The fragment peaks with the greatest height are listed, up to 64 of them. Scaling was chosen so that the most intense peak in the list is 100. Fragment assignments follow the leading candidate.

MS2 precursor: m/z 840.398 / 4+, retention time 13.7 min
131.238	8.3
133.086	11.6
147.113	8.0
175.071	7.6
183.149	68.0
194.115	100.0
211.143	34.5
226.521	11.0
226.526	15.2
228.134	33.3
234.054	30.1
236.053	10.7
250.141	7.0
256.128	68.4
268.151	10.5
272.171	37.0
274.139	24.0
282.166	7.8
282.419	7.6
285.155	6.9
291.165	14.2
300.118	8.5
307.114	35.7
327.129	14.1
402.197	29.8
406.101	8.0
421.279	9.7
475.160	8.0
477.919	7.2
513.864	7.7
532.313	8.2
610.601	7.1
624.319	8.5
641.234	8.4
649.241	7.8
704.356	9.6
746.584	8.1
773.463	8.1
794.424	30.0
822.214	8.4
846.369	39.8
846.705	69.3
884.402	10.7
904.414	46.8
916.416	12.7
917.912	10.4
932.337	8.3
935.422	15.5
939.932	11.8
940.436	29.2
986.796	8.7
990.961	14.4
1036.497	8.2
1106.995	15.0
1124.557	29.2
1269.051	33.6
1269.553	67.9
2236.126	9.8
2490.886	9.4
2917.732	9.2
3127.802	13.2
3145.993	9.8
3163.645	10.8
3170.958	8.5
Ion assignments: 272.171: y2+, 624.319: y5+, 794.424: y7+, 1124.557: y10+, 904.414: y16++, 939.932: y17++, 1269.051: y23++, 846.369: y23+++, 916.416: y25+++, 175.071: b2+, 274.139: b3+, 402.197: b4+, 256.128: b3-H2O+, 327.129: internal PND, 421.279: internal PLPL, 846.705: y23+++ isotope, 1269.553: y23++ isotope
Suggested sequence: SSVQPLPLPNDC[Carbamidomethyl]ATAGTEC[Carbamidomethyl]HVSGWGITNHPR
Confidence: 90%
Alternative assignments: -
Modified residues: carbamidomethylation on C12 and carbamidomethylation on C19; Calculated mass: 3357.5619 Da; Explained intensity: 43%; Backbone bonds with an ion: 11 of 30; Source protein: Kallikrein-12 (KLK12, Q9UKR0); Taxon: Homo sapiens; Observed mass: 3357.563 Da; Order taken from the database: P5-L6, P7-L8, P9-T14, G16-V21, S22-W24, G25-I26, T27-H29, P30-R31

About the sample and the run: The sample comes from Homo sapiens. Precursor fragmentation: HCD.